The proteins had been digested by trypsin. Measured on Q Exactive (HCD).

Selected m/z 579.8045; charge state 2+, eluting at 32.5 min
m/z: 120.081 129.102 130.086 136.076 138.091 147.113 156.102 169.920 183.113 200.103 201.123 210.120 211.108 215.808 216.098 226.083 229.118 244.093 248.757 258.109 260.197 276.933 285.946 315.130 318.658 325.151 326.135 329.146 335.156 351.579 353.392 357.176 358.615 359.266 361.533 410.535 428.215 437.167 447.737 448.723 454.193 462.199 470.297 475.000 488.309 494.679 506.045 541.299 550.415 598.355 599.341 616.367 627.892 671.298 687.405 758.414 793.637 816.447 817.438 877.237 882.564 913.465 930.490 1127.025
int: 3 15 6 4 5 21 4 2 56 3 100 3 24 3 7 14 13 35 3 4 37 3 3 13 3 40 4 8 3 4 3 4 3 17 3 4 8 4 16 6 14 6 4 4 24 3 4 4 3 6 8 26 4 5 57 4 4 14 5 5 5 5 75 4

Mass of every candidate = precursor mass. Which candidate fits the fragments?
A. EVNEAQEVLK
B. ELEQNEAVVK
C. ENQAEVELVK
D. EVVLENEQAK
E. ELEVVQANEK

Best fit: A
How many b and y ions match? 10 for A, 1 for B, 5 for C, 3 for D and 1 for E.

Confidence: 99%
Assigned peaks:
* 147.113 = y1
* 260.197 = y2
* 359.266 = y3
* 488.309 = y4
* 616.367 = y5
* 687.405 = y6
* 816.447 = y7
* 930.490 = y8
* 229.118 = b2
* 671.298 = b6
* 129.102 = y1-H2O
* 130.086 = y1-NH3
* 470.297 = y4-H2O
* 598.355 = y5-H2O
* 599.341 = y5-NH3
* 913.465 = y8-NH3
* 211.108 = b2-H2O
* 325.151 = b3-H2O
* 326.135 = b3-NH3
* 454.193 = b4-H2O
* 201.123 = a2
* 200.103 = int. AQ
* 216.098 = int. NE-CO
* 226.083 = int. NE-H2O
* 244.093 = int. NE
* 258.109 = int. QE
* 315.130 = int. NEA
* 329.146 = int. EAQ
* 357.176 = int. QEV
* 428.215 = int. AQEV